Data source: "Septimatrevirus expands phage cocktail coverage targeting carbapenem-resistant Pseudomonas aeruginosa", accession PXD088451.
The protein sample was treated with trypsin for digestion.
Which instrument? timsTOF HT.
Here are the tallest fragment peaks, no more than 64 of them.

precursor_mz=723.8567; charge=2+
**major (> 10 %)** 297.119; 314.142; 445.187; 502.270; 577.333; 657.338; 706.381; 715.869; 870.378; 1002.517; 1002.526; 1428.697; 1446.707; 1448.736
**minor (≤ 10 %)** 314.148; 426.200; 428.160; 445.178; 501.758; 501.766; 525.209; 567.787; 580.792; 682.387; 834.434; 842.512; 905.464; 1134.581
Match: QGQMPAQEPYLGK, very strong, 99%
PTMs: none | Monoisotopic mass: 1445.6973 Da | Mass error: +1.1 ppm | Bonds covered: 6 of 12 | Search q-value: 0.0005 | Order not shown by the fragments: Q1-Q3, P9-K13
Marked peaks:
ion	m/z
precursor	1446.707
y_9	1002.526
y_5	577.333
b_3-NH3	297.119
b_4	445.187
y_6	706.381
b_8	870.378
y_7	834.434
b_3	314.148
internal PAQE	426.200
b_4-NH3	428.160
y_8	905.464
y_9^2	501.766
b_5-NH3	525.209